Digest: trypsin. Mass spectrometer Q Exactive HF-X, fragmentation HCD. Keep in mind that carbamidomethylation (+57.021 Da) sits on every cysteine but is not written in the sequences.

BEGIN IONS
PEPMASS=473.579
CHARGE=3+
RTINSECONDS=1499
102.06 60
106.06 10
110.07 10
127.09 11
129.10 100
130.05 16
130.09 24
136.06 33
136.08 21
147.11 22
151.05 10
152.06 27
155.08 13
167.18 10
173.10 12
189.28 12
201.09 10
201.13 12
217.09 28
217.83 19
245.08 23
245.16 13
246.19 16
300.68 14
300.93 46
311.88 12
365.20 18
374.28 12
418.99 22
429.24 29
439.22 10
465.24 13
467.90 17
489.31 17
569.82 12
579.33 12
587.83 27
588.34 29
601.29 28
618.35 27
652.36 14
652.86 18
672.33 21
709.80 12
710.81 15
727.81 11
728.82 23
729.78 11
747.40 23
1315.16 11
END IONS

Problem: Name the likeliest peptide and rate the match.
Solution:
1. DEKVEAEEDKVK (99%)

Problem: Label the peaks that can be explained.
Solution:
- y1-H2O, 129.10
- imm(E), 102.06
- b5, 601.29
- a2, 217.09
- y10²⁺, 587.83
- y5, 618.35
- y1-NH3, 130.09
- y6, 747.40
- b2, 245.08
- y1, 147.11
- b6, 672.33
- y6-H2O²⁺, 365.20
- y11²⁺ M+1, 652.86
- y4, 489.31
- prec-NH3³⁺, 467.90
- y2, 246.19
- y5-H2O²⁺, 300.68
- y11²⁺, 652.36
- y8-H2O²⁺, 465.24
- y4²⁺, 245.16
- y3, 374.28

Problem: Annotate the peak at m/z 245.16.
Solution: The peak at m/z 245.16 is the ion y4²⁺, which here means the last 4 residues (DKVK), charge 2+.

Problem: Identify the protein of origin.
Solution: L-lactate permease (lctP, A0A2X0QCT8, Brochothrix thermosphacta), residues 280 to 291 (not unique: other genes encoding it, 1).

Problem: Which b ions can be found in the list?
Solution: b2, b5 and b6.

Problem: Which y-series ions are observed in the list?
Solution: y1, y2, y3, y4, y5, y6, y10 and y11.